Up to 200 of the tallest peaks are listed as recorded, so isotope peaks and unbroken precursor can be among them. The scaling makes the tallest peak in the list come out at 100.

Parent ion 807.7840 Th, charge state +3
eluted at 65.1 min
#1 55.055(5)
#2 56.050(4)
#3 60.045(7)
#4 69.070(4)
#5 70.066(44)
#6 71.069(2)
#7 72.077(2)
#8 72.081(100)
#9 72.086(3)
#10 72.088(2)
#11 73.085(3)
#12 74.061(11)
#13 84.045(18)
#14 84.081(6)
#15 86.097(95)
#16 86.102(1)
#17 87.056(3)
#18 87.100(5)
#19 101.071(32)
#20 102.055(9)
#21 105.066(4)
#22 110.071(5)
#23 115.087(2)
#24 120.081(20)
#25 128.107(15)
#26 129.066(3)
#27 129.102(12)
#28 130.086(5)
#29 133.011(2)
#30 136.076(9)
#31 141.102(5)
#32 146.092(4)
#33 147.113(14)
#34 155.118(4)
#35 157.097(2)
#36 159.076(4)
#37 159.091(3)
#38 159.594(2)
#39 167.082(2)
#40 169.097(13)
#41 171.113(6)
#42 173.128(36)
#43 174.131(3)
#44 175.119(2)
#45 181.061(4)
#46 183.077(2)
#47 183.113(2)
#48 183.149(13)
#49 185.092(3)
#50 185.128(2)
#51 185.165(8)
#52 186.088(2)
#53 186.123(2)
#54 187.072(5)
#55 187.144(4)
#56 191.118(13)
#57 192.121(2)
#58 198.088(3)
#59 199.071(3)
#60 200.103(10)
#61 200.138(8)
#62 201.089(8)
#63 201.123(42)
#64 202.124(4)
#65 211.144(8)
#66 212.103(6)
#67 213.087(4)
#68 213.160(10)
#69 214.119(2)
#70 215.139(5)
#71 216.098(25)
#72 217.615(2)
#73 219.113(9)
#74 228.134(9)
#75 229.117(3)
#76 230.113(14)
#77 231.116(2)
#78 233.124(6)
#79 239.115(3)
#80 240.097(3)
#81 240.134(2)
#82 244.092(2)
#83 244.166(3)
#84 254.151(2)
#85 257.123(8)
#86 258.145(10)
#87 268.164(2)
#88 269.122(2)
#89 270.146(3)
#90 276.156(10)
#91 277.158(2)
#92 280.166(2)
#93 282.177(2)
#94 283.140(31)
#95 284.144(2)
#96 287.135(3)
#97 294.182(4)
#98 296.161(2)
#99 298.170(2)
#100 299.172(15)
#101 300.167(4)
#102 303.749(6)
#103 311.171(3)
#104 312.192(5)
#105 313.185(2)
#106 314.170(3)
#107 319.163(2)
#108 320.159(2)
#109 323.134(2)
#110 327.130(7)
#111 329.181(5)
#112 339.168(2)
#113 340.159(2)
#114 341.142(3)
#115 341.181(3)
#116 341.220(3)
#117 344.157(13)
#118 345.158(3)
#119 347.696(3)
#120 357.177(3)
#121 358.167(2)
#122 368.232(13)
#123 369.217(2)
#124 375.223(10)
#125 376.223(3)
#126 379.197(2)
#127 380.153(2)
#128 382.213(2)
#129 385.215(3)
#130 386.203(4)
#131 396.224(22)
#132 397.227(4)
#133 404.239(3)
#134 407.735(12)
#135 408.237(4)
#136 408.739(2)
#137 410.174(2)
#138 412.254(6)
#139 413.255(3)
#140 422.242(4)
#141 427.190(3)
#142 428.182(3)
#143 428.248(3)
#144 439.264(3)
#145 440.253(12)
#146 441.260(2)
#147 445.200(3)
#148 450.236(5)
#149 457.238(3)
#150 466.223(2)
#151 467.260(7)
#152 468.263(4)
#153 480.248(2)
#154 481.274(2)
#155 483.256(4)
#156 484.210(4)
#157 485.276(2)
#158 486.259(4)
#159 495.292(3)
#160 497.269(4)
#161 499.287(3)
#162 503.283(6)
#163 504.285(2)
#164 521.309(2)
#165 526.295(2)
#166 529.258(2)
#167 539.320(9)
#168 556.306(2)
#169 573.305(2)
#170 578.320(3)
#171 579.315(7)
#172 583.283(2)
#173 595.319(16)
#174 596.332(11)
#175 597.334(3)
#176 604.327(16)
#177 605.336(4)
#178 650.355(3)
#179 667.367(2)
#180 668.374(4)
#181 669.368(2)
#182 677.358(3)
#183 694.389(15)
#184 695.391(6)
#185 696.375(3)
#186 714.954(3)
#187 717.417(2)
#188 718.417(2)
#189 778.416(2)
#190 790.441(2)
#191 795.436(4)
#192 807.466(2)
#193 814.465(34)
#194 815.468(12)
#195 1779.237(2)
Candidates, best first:
  VTPANIAQVISQQTGVPLTQVEK	highly likely, 90%
Elemental formula: C106H181N29O35; Calculated mass: 2420.3275 Da; Bonds covered: 11 of 22; Source protein: ATP-binding subunit ClpA (ClpA) (FTRO_0050940, A0A3F3H046); Precursor neutral mass: 2420.330 Da; Residues whose order the peaks leave open: V1-T2, P3-A4, I6-Q8, V9-V16
Ions assigned: imm(V) at 72.081, imm(L/I) at 86.097, imm(P) at 70.066, b(2) at 201.123, a(2) at 173.128, y(7) at 814.465, imm(Q) at 101.071, PAN internal at 283.140, SQ internal at 216.098, PANI internal at 396.224, imm(E-H2O) at 84.045, PANIAQ internal at 595.319, y(5) at 604.327, ANI internal at 299.172, QT internal at 230.113, y(1) at 147.113, SQQ internal at 344.157, PL-CO internal at 183.149, PA internal at 169.097, y(1)-H2O at 129.102, y(7)^2 at 407.735, y(7) iso1 at 815.468, PLTQ internal at 440.253, y(1)^2 at 74.061, y(2) at 276.156, AQ internal at 200.103, y(3) at 375.223, VI internal at 213.160, y(2)-H2O at 258.145, imm(E) at 102.055, PLTQV internal at 539.320, NI internal at 228.134, PL internal at 211.144, NI-CO internal at 200.138, VI-CO internal at 185.165, QQ internal at 257.123, PANIA internal at 467.260, b(6)-NH3 at 579.315, imm(S) at 60.045, y(4) at 503.283, IAQV internal at 412.254, QT-H2O internal at 212.103, imm(K-NH3) at 84.081, PA-CO internal at 141.102, imm(L/I) iso1 at 87.100, ISQ internal at 329.181, LT internal at 215.139, PLT internal at 312.192, y(1)-NH3 at 130.086, b(5) at 483.256, b(2) iso1 at 202.124, PANI internal iso1 at 397.227, PLT-H2O internal at 294.182, y(5) iso1 at 605.336, TG internal at 159.076, LT-CO internal at 187.144, y(7)^2 iso1 at 408.237, PANIA internal iso1 at 468.263, b(8) at 795.436, QTGV internal at 386.203, y(4)-NH3 at 486.259, imm(N) at 87.056, QVIS internal at 428.248, a(4) at 341.220, ISQQ internal at 457.238, SQ-H2O internal at 198.088, IAQV internal iso1 at 413.255, QTG internal at 287.135, QVE internal at 357.177, VE internal at 229.117, b(7)-NH3 at 650.355, imm(V) iso1 at 73.085, a(2) iso1 at 174.131, SQQ internal iso1 at 345.158, TPA internal at 270.146, ISQ-H2O internal at 311.171, y(4) iso1 at 504.285, y(4)-H2O at 485.276, QT internal iso1 at 231.116, QTG-H2O internal at 269.122, GVP internal at 254.151, y(6) at 717.417, GV internal at 157.097, b(2)-H2O at 183.113, b(4) at 369.217, PLTQ internal iso1 at 441.260, b(8)-NH3 at 778.416, b(3)-H2O at 280.166, y(7)^2 iso2 at 408.739, AN internal at 186.088, IAQ internal at 313.185, QVE-H2O internal at 339.168, IA internal at 185.128, y(2) iso1 at 277.158, imm(P) iso1 at 71.069, PAN internal iso1 at 284.144

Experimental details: Species sampled: Fructobacillus tropaeoli. The sample: strain: CRL 2034; material: cell-free extract; medium: MRSf; time: 24 h growth; extract: size-exclusion chromatography selenium peak fraction, trypsin digest. enzyme=trypsin. The instrument was Q Exactive HF, and the fragmentation method was HCD.